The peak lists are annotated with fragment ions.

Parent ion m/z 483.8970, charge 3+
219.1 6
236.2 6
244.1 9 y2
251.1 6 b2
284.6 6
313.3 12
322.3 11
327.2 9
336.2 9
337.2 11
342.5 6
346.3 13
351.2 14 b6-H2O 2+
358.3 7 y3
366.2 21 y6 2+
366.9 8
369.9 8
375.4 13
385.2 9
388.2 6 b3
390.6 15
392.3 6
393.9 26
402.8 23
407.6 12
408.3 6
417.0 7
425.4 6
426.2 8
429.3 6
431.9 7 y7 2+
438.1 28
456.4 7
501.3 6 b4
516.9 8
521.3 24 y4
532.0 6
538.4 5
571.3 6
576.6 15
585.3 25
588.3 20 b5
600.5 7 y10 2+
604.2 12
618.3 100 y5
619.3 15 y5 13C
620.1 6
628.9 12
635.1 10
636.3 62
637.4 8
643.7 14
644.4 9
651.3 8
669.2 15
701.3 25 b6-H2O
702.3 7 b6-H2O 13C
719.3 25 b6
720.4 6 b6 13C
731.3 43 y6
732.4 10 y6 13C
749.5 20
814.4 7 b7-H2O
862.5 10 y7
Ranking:
1. YSHISMLD[Dehydrated]YNPK (0.45)
2. YSHIS[Dehydrated]MLDYNPK (0.05)
These differ only in where the modification sits.

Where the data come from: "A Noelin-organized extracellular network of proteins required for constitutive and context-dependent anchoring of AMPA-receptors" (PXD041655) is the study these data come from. Organisms in this study: Mus musculus and Rattus norvegicus. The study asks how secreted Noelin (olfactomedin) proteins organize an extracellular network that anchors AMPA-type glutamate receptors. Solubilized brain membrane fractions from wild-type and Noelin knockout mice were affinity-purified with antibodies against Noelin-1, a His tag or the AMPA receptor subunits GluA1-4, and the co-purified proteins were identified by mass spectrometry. Conditions of this sample: method: Orbitrap Elite, nanoLC-MS/MS, CID top-10, positive; genotype: wild type; treatment: affinity purification with anti-His-tag antibody. Enzyme: trypsin. The experiment used CID for fragmentation. Fragment tolerance: 0.5 m/z.